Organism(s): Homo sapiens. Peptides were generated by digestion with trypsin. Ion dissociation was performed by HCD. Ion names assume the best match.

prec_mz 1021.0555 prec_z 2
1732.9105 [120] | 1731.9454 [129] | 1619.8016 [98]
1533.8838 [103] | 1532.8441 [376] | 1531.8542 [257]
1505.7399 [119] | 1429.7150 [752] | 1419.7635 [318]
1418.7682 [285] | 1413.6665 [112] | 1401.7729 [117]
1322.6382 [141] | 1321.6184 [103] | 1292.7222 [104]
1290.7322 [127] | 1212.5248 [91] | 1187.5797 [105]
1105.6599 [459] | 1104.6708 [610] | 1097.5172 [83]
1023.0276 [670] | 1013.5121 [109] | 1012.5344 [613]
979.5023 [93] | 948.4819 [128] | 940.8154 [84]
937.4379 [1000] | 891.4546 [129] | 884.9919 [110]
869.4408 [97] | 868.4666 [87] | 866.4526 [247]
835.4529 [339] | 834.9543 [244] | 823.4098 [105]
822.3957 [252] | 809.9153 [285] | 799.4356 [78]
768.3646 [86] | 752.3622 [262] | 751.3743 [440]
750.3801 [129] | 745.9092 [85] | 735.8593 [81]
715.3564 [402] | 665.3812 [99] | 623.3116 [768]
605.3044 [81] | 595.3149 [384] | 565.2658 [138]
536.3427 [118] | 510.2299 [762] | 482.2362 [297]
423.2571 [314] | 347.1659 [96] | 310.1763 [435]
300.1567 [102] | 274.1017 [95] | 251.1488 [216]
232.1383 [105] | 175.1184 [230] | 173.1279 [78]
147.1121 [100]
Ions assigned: 147.11 = y1 +K, 310.18 = y2 +Y, 423.26 = y3 +L, 536.34 = y4 +L, 665.38 = y5 +E, 1104.67 = y9, 1290.73 = y11 +AD, 1418.77 = y12 +Q, 1531.85 = y13 +L, 834.95 = y14++ +H, 274.10 = b3 +GSE, 510.23 = b5 +VH, 623.31 = b6 +L, 751.37 = b7 +Q, 822.40 = b8 +A, 937.44 = b9 +D, 1505.74 = b14, 809.92 = b15++ +L, 1731.95 = b16 +L, 866.45 = b16++, 1401.77 = y12-NH3, 605.30 = b6-H2O, 482.24 = a5, 595.31 = a6, 1012.53 = precursor-NH3++, 251.15 = int. HL, 835.45 = y14++ isotope, 1419.76 = y12 isotope
Candidates: {"GSEVHLQADPTKLELLYK": "99%"}
Modifications: none; Theoretical neutral mass: 2040.0892 Da; Error: +3.6 ppm; Source protein: Pre-mRNA-splicing factor SLU7 (SLU7, O95391); Position in protein: 338-355; Order not fixed by the main ion series: G1-E3, P10-L13